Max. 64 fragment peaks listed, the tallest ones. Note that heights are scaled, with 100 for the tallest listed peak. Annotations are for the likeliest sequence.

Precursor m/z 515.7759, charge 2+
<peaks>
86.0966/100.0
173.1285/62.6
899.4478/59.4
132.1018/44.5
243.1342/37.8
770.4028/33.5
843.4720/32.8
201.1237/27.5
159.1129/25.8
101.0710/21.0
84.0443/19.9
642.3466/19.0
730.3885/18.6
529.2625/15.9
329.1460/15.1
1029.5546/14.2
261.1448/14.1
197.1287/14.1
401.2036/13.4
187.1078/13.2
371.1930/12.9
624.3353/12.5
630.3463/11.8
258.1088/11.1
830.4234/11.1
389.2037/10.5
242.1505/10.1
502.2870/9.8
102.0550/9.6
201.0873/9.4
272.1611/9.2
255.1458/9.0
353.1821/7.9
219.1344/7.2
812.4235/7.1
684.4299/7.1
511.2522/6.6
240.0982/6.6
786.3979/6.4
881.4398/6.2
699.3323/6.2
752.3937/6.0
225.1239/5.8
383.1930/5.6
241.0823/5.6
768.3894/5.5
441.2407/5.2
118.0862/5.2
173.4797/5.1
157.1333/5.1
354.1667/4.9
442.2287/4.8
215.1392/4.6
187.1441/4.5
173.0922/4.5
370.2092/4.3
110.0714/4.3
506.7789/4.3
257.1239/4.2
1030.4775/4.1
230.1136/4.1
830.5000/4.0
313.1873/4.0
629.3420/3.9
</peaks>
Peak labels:
mz,ion
132.1018,y1+
261.1448,y2+
389.2037,y3+
502.2870,y4+
630.3463,y5+
830.4234,y7+
201.1237,b2+
272.1611,b3+
401.2036,b4+
529.2625,b5+
642.3466,b6+
770.4028,b7+
899.4478,b8+
243.1342,y2-H2O+
371.1930,y3-H2O+
812.4235,y7-H2O+
383.1930,b4-H2O+
511.2522,b5-H2O+
624.3353,b6-H2O+
752.3937,b7-H2O+
881.4398,b8-H2O+
173.1285,a2+
173.0922,int AE-CO
201.0873,int AE
230.1136,int EQ-CO
240.0982,int EQ-H2O
242.1505,int QL
258.1088,int EQ
329.1460,int AEQ
370.2092,int QLQ
442.2287,int IAEQ
84.0443,E-H2O immonium
86.0966,L/I immonium
101.0710,Q immonium
102.0550,E immonium
Proposed peptide: SIAEQLQEL
Certainty: 99%
Chemical formula: C44H75N11O17
Calculated monoisotopic mass: 1029.5342 Da
Share of listed intensity explained: 73%
Protein: Nephrocystin-4 (NPHP4, O75161)
Residues: 563-571
Species: Homo sapiens
Observed mass: 1029.537 Da
Stretches of unproven order: S1-I2

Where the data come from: Organism of origin: Homo sapiens. Conditions of this sample: run type: fraction series; strain: SK-N-MC expressing HLA-A*02:01; material: cells; health: Ewing sarcoma; treatment: untreated; extract: HLA class I peptides (bb7.2 immunoprecipitation); fraction: 4. No protease was used to prepare these peptides. Mass spectrometer used: Orbitrap Fusion.